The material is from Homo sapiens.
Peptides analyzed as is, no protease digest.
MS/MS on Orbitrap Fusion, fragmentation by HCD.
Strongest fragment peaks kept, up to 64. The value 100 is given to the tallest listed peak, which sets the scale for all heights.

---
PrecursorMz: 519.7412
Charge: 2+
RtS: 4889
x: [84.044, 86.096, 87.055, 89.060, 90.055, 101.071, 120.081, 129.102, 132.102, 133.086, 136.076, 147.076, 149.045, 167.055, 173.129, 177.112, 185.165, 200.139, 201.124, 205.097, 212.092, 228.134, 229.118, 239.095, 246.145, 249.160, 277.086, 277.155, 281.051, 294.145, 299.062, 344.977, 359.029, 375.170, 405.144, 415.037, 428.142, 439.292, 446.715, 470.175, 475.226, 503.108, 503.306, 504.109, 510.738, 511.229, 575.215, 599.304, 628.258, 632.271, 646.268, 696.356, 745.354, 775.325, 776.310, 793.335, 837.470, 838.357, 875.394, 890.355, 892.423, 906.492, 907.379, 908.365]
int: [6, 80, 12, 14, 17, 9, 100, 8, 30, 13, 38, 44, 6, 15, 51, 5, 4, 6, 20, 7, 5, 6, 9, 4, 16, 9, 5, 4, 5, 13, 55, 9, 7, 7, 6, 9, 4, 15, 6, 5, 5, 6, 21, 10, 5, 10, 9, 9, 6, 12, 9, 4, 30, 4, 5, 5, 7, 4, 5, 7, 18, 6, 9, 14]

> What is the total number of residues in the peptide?
A total of 9 residues.

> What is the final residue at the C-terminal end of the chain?
Leucine or isoleucine [L/I].

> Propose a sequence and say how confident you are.
SLDDNTFNL (almost certain)

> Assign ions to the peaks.
132.10: y1, 246.15: y2, 838.36: y7, 201.12: b2, 646.27: b6, 793.34: b7, 907.38: b8, 228.13: y2-H2O, 229.12: y2-NH3, 628.26: b6-H2O, 775.33: b7-H2O, 776.31: b7-NH3, 890.36: b8-NH3, 173.13: a2, 510.74: precursor-H2O++, 511.23: precursor-NH3++, 86.10: L/I immonium, 87.06: N immonium, 120.08: F immonium
Looks chimeric with: VLQEEPPLL (2+), giving 439.29: y4, 599.30: b5, 696.36: b6, 906.49: b8